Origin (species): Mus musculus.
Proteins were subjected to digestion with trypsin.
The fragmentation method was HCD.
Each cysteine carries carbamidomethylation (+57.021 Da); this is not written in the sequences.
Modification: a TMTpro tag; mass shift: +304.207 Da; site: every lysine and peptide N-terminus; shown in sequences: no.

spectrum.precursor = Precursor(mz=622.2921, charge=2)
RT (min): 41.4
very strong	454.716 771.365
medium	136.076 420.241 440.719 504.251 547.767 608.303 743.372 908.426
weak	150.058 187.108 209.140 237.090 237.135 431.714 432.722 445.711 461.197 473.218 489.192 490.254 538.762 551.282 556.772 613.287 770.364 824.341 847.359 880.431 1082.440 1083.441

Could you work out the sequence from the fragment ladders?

Precursor at m/z 622.2921 and 2+, hence neutral mass 1242.570 Da.

Starting from water plus a proton (19.018), the y series reads from the C-terminus:
y1 150.058: +131.040 = M
y2 237.090: +87.032 = S
y4 473.218: +236.128 = a gap, perhaps H + V
y 824.341: +351.123 = a gap (residues unknown)
MH+ minus the last y ion: 419.24 = D with the terminal +304.21

b ladder, read from the N-terminal end, beginning with a proton (1.007):
b1 420.241: +419.234 = D with the terminal +304.21
b2 551.282: +131.041 = M
b3 608.303: +57.021 = G
b4 771.365: +163.062 = Y
b5 908.426: +137.061 = H
Step from the last b ion to MH+ less water: 317.14 = a gap (residues unknown)

Between the cleavages of b 908.426 and y 237.090, by the precursor mass: 99.07 = V

The peptide DMGYHVSM is the match, with a theoretical mass of 1242.570 Da.

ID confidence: firm
Labelled peaks:
  136.08 Y immonium
  150.06 y1+
  187.11 internal VS
  209.14 internal HV-CO
  237.09 y2+
  237.14 internal HV
  420.24 b1+
  445.71 b5-H2O++
  454.72 b5++
  473.22 y4+
  489.19 internal MGYH
  504.25 b6++
  538.76 b7-H2O++
  547.77 b7++
  551.28 b2+
  608.30 b3+
  613.29 prec-H2O++
  743.37 a4+
  771.37 b4+
  824.34 y7+
  880.43 a5+
  908.43 b5+